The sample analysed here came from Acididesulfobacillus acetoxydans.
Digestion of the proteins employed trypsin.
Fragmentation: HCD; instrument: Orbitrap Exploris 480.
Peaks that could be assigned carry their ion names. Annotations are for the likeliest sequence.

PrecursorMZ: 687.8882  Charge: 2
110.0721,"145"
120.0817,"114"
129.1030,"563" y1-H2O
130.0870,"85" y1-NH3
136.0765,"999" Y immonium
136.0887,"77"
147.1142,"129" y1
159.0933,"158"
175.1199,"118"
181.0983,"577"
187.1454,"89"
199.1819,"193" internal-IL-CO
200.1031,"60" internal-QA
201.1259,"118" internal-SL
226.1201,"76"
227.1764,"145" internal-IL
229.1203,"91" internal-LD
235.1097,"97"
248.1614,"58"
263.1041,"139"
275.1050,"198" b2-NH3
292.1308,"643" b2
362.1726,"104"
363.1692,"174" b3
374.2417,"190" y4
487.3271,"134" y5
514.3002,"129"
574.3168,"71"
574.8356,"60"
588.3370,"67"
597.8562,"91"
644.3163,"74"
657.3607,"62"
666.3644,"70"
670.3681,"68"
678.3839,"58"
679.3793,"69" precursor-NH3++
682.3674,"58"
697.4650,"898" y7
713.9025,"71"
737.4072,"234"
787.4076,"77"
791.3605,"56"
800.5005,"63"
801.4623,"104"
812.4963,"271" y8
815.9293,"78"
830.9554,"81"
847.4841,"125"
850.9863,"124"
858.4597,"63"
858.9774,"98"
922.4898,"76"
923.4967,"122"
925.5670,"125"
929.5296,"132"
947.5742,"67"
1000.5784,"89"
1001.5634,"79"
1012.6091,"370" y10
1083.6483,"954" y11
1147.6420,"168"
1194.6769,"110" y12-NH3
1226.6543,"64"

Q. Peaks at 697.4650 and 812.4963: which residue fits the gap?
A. A residue mass of 115.0269, that of aspartate (D), matches the observed gap of 115.0313.

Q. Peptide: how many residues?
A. 13 residues.

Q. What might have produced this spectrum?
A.
- YQASLDPILGGLK (prob. 0.99)

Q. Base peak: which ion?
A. m/z 136.0765 is identified as Y immonium, representing the immonium ion of tyrosine.

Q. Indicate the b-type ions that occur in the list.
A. b2 and b3.

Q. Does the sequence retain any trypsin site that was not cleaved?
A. None were missed.

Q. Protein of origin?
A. Alpha,alpha-trehalose-phosphate synthase [UDP-forming] A (DEACI_1038, A0A8S0Y270), residues 262 to 274.